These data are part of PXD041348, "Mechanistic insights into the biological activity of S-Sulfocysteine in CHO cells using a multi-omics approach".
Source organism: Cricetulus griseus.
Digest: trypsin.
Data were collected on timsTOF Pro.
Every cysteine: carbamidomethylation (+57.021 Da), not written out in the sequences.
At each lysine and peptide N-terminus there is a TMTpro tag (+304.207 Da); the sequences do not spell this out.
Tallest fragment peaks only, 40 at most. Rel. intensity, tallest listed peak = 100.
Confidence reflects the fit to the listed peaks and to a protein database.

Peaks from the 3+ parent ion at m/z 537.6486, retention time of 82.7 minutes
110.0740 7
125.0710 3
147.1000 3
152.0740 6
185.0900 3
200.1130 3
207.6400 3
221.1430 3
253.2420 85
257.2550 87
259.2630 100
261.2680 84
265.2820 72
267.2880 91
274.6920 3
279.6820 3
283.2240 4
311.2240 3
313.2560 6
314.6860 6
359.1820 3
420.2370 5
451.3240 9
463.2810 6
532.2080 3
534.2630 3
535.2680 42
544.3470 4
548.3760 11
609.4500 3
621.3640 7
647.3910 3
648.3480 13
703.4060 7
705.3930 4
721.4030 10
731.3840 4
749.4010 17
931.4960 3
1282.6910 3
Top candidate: DDLTVTNPK [fairly confident]
Molecular formula: C58[13C]14H121N13[15N]4O23 | Intensity explained: 16% | Neutral mass: 1609.924 Da
Peaks accounted for:
- y1, 451.3240
- y2, 548.3760
- y2++, 274.6920
- b1, 420.2370
- b2, 535.2680
- b3, 648.3480
- b4, 749.4010
- b4-H2O, 731.3840
- b6-H2O, 931.4960
- a4, 721.4030